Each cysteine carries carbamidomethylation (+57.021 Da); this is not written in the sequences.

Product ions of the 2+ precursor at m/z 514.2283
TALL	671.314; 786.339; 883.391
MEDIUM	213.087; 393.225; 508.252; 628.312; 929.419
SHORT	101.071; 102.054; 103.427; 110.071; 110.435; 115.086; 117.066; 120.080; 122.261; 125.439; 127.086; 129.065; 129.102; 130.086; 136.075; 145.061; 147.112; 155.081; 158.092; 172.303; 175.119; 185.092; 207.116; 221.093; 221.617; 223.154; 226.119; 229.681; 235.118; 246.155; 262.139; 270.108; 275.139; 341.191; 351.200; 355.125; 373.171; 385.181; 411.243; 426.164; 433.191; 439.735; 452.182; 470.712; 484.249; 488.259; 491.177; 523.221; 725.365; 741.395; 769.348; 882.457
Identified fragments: 175.12: y1 +R, 246.16: y2 +A, 393.23: y3 +F, 508.25: y4 +D, 671.31: y5 +Y, 786.34: y6 +D, 883.39: y7 +P, 470.71: y8++ +G, 145.06: b2 +SG, 158.09: y1-NH3, 433.19: y7-H2O++, 117.07: a2, 127.09: int GP-CO, 155.08: int GP, 185.09: int PD-CO, 213.09: int PD, 270.11: int GPD, 426.16: int YDF, 491.18: int PDYD, 120.08: imm F, 136.08: imm Y
Proposed sequence: SGPDYDFAR, very high, 99%
Mods: none
Formula: C45H62N12O16
Calculated monoisotopic mass: 1026.4407 Da
Precursor error: +1.3 ppm
Intensity explained: 68%
Stretches of unproven order: none

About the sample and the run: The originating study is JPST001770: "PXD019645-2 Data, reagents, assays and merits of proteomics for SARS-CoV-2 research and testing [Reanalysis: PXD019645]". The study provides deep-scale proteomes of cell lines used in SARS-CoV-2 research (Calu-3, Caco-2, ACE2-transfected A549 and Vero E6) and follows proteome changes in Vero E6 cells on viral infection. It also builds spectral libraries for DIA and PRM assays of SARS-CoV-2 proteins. Cleaved with trypsin. The experiment used Orbitrap Fusion Lumos as its mass spectrometer.